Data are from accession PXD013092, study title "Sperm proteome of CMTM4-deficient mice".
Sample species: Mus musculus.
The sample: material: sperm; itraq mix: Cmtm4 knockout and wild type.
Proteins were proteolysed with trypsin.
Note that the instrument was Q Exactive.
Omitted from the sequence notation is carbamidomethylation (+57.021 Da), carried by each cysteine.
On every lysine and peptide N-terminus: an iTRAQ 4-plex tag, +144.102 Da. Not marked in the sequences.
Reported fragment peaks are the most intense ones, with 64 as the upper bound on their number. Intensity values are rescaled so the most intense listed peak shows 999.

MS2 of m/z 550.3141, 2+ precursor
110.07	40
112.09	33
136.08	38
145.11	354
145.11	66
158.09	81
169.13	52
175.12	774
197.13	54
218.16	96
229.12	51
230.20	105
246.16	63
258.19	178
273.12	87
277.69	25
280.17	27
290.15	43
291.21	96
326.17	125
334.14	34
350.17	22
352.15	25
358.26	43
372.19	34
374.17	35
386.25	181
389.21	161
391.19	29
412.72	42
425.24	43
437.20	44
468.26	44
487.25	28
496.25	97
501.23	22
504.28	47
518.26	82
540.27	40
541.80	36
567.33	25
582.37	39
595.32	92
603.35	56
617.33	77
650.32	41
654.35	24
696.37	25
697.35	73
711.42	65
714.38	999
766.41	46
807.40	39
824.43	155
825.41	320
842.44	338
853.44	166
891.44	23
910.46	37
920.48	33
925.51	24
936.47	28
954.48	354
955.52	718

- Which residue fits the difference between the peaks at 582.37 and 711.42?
  Subtraction gives 129.05, which matches the residue mass of glutamate (E) (129.04).

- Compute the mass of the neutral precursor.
  Taking the proton mass 1.00728 off the m/z and then multiplying by 2 gives 1098.614 Da.

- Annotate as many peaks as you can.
  175.12 = y1 +R; 290.15 = y2 +D; 389.21 = y3 +V; 518.26 = y4 +E; 617.33 = y5 +V; 714.38 = y6 +P; 842.44 = y7 +Q; 258.19 = b1 +I; 386.25 = b2 +Q; 582.37 = b4 +PV; 711.42 = b5 +E; 925.51 = b7 +VD; 158.09 = y1-NH3; 273.12 = y2-NH3; 372.19 = y3-NH3; 501.23 = y4-NH3; 696.37 = y6-H2O; 697.35 = y6-NH3; 824.43 = y7-H2O; 825.41 = y7-NH3; 412.72 = y7-H2O++; 230.20 = a1; 358.26 = a2; 541.80 = precursor-NH3++; 169.13 = int(PV-CO); 197.13 = int(PV); 229.12 = int(VE); 326.17 = int(PVE); 425.24 = int(PVEV); 540.27 = int(PVEVD); 112.09 = Imm-R-NH3; 145.11 = tag ion

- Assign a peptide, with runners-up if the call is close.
  IQPVEVDR
Estimated probability: 99%
Lower-ranked matches: none

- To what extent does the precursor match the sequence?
  That is an error of -1.7 ppm, since the calculated m/z is 550.3150.

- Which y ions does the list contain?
  y1, y2, y3, y4, y5, y6 and y7.

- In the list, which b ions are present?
  b1, b2, b4, b5 and b7.